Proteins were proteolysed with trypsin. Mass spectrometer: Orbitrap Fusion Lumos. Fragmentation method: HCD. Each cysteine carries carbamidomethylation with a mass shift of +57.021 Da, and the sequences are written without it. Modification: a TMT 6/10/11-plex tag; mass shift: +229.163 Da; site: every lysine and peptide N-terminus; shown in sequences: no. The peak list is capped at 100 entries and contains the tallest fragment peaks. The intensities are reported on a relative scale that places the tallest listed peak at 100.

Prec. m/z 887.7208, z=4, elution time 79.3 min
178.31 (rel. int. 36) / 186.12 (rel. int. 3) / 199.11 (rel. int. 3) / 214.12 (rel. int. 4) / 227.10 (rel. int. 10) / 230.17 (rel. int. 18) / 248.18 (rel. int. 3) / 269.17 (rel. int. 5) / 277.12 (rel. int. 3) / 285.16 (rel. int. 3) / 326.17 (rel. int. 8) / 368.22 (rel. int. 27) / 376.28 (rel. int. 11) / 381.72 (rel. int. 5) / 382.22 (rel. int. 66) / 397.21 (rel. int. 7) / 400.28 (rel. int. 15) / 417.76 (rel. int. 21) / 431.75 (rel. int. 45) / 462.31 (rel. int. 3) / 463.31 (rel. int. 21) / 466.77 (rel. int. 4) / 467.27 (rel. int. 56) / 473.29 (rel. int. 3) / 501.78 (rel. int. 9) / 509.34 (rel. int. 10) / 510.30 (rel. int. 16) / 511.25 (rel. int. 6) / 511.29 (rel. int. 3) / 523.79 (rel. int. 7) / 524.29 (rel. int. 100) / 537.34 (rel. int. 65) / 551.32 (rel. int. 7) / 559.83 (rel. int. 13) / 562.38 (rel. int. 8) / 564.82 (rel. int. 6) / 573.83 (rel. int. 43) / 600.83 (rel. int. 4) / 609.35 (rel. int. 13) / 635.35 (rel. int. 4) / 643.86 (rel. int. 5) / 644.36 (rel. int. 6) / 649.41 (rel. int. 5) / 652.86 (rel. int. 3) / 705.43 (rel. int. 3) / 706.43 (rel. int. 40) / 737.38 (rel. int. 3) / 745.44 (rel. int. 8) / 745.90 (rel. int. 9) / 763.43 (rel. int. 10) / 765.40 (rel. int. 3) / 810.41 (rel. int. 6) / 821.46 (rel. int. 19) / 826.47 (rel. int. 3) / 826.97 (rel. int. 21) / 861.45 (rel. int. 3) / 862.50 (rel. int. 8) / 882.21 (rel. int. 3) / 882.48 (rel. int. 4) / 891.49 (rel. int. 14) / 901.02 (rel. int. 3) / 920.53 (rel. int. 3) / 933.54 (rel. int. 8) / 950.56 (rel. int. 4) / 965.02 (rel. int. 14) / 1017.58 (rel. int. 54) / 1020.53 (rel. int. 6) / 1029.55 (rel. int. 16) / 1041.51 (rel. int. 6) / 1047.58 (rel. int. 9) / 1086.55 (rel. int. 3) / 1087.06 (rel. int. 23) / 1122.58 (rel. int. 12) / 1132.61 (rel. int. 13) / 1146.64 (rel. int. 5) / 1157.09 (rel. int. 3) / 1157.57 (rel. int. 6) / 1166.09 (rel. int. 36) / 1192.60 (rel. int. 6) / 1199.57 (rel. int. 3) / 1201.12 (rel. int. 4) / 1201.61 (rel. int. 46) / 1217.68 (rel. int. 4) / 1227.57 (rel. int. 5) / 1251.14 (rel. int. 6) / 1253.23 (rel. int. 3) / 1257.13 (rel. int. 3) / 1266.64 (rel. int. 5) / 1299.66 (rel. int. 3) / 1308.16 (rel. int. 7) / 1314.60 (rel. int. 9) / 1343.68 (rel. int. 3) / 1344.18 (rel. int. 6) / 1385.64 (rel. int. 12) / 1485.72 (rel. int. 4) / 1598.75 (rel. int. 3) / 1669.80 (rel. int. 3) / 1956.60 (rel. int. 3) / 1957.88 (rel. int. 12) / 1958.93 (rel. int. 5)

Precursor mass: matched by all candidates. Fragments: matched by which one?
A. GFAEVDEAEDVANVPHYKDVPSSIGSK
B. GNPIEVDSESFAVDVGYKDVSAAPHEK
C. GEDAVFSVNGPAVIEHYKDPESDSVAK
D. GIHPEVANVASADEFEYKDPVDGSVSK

It is D, GIHPEVANVASADEFEYKDPVDGSVSK. Number of matched b and y ions: 2 for A, 1 for B, 1 for C and 39 for D.

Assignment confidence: very high
Annotated peaks: 186.12 internal-NV-CO, 199.11 internal-PE-CO, 214.12 internal-NV, 227.10 internal-PE, 230.17 cleaved tag, 269.17 b3++, 277.12 internal-EF, 285.16 internal-VAN, 326.17 internal-PEV, 376.28 y1, 382.22 b5++, 397.21 internal-PEVA, 400.28 b2, 431.75 b6++, 463.31 y2, 467.27 b7++, 473.29 internal-KD, 509.34 a3, 511.25 internal-PEVAN, 524.29 b8++, 537.34 b3, 562.38 y3, 564.82 b9-H2O++, 573.83 b9++, 600.83 b10-NH3++, 609.35 b10++, 643.86 b11-H2O++, 644.36 b11-H2O++ 13C, 649.41 y4, 652.86 b11++, 706.43 y5, 737.38 b13-NH3++, 745.44 y10++, 745.90 b13++, 763.43 b5, 765.40 internal-EYKD, 810.41 b14++, 821.46 y6, 826.97 y11++, 862.50 b6, 882.48 y12-H2O++, 891.49 y12++, 920.53 y7, 933.54 b7, 965.02 y13++, 1017.58 y8, 1020.53 y14-H2O++, 1029.55 y14++, 1047.58 b8, 1087.06 y15++, 1122.58 y16++, 1132.61 y9, 1146.64 b9, 1157.09 y17-H2O++, 1157.57 y17-NH3++, 1166.09 y17++, 1192.60 y18-H2O++, 1201.61 y18++, 1217.68 b10, 1251.14 y19++, 1257.13 b19-H2O++, 1299.66 y20-NH3++, 1308.16 y20++, 1343.68 y21++, 1344.18 y21++ 13C